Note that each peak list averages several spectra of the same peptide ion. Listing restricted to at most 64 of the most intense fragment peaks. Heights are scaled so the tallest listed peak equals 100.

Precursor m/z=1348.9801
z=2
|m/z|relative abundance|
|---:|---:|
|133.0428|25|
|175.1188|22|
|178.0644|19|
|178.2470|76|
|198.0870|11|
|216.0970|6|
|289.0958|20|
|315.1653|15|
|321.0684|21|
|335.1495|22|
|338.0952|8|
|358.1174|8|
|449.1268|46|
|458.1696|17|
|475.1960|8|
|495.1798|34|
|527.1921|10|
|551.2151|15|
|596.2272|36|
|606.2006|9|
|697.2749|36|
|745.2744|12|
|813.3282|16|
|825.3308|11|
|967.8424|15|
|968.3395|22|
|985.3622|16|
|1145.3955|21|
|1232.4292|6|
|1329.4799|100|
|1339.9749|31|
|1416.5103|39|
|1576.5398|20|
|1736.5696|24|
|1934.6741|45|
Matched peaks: y1 175.1188; y2 335.1495; y3 495.1798; y4 596.2272; y5 697.2749; y6 825.3308; y7 985.3622; y8 1145.3955; y9 1232.4292; y10 1329.4799; y11 1416.5103; y12 1576.5398; y13 1736.5696; y15 1934.6741; y15(2+) 967.8424; b2 216.0970; b3 315.1653; b4 475.1960; y7-NH3 968.3395; b2-H2O 198.0870; b4-NH3 458.1696; b6-H2O 745.2744; prec-H2O(2+) 1339.9749; C[Carbamidomethyl]Q internal 289.0958; C[Carbamidomethyl]C[Carbamidomethyl] internal 321.0684; C[Carbamidomethyl]C[Carbamidomethyl]Q internal 449.1268; PTC[Carbamidomethyl]C[Carbamidomethyl]S internal 606.2006; imm C(cam) 133.0428
Leading candidate: QSVC[Carbamidomethyl]C[Carbamidomethyl]QPTC[Carbamidomethyl]C[Carbamidomethyl]SPSC[Carbamidomethyl]C[Carbamidomethyl]QTTC[Carbamidomethyl]C[Carbamidomethyl]R, probability 0.99
Formula: C97H161N35O39S8
Monoisotopic mass: 2695.9457 Da
Share of listed intensity explained: 82%
Protein: Keratin-associated protein 4-2 (KRTAP4-2, Q9BYR5)
Protein positions: 52-72
Residues whose order the peaks leave open: Q1-S2, C5-Q6, P7-T8

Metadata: Sample: Homo sapiens. Fragmentation used: HCD.